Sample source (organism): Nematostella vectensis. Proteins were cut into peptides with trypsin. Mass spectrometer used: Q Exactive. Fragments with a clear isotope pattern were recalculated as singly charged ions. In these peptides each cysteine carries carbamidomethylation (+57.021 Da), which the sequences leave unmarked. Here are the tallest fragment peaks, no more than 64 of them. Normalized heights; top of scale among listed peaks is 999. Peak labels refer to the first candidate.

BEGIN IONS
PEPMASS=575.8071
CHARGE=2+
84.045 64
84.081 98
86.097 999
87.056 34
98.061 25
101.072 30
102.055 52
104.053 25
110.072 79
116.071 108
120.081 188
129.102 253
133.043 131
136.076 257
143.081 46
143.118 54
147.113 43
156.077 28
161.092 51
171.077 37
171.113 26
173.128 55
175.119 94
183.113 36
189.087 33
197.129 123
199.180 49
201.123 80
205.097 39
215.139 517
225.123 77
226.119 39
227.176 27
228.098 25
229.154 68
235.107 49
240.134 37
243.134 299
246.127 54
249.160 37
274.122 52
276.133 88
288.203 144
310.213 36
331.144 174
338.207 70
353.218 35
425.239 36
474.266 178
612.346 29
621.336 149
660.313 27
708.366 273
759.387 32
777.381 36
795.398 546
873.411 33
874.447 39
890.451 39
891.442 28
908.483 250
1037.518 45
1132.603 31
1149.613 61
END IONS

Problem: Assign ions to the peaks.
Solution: 175.119 [y1 +R] | 288.203 [y2 +L] | 474.266 [y4 +GE] | 621.336 [y5 +F] | 708.366 [y6 +S] | 795.398 [y7 +S] | 908.483 [y8 +L] | 243.134 [b2 +EL] | 777.381 [y7-H2O] | 225.123 [b2-H2O] | 338.207 [b3-H2O] | 425.239 [b4-H2O] | 102.055 [a1] | 215.139 [a2] | 173.128 [int. LS-CO] | 183.113 [int. LS-H2O] | 199.180 [int. LL-CO] | 201.123 [int. LS] | 205.097 [int. FG] | 227.176 [int. LL] | 235.107 [int. SF] | 84.045 [Imm-E-H2O] | 86.097 [Imm-L/I] | 120.081 [Imm-F]

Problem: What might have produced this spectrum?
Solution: ELLSSFGELR (confidence 0.99)

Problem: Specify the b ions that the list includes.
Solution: b2.

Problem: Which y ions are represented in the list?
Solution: y1, y2, y4, y5, y6, y7 and y8.

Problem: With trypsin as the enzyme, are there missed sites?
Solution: No.

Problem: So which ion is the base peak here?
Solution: m/z 86.097 represents Imm-L/I, namely the immonium ion of leucine or isoleucine.